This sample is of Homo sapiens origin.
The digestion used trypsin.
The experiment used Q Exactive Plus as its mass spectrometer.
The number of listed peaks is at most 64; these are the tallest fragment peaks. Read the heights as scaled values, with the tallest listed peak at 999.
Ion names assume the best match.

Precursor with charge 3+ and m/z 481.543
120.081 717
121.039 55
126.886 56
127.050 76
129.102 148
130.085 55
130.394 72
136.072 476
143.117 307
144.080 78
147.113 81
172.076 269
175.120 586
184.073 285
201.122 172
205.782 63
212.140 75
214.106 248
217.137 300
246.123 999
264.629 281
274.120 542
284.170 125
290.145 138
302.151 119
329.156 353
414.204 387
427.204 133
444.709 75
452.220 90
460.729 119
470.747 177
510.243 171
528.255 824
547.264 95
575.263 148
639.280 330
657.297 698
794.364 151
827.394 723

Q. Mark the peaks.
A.
y(1)+	175.120
y(2)+	290.145
y(3)+	427.204
y(3)++	214.106
y(4)+	528.255
y(4)++	264.629
y(5)+	657.297
y(5)++	329.156
y(7)+	827.394
y(7)++	414.204
y(8)++	470.747
y(4)-H2O+	510.243
y(5)-H2O+	639.280
b(2)-H3PO4+	127.050
b(3)-H3PO4+	274.120
b(6)-H3PO4+	575.263
int MLG	302.151
imm(F)	120.081

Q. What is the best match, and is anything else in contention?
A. GS(ph)FMLGLETHDR, confident

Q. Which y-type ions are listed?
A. y1, y2, y3, y4, y5, y7 and y8.

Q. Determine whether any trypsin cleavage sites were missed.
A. No.